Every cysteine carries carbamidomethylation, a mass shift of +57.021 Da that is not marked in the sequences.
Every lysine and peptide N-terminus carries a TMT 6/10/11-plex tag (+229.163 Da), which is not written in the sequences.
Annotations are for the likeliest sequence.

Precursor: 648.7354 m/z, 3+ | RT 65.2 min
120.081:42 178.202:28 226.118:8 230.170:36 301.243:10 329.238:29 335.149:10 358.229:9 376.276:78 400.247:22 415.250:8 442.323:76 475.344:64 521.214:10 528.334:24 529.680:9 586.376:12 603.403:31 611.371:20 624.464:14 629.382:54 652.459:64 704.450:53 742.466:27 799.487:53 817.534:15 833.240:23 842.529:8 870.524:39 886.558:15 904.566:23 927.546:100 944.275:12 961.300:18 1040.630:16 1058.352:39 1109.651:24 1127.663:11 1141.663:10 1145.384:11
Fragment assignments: 376.276 -> y1, 475.344 -> y2, 603.403 -> y3, 704.450 -> y4, 817.534 -> y5, 904.566 -> y6, 358.229 -> b1, 415.250 -> b2, 528.334 -> b3, 629.382 -> b4, 742.466 -> b5, 799.487 -> b6, 870.524 -> b7, 927.546 -> b8, 1040.630 -> b9, 1127.663 -> b10, 586.376 -> y3-NH3, 886.558 -> y6-H2O, 611.371 -> b4-H2O, 1109.651 -> b10-H2O, 842.529 -> a7, 230.170 -> intact tag
Potential peptides:
  QGLTLGAGLSLTQVK | 99%
Modified residues: only the fixed ones
Precursor mass error: +1.2 ppm
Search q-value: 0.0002
From protein: Aldehyde oxidase 3 (Aox3, G3X982)
Residues: 302-316
Observed mass: 1943.184 Da
Residues the ladder does not order: none

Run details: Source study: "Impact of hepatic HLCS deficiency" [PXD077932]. Source species: Mus musculus. The sample: run type: fraction series; material: liver; genotype: Hlcs floxed; time: 24 h fasted; tmt mix: eGFP-injected control and iCre-injected Hlcs liver knockout; fraction: 12. The sample was digested using trypsin. MS/MS on Orbitrap Fusion Lumos, fragmentation by HCD.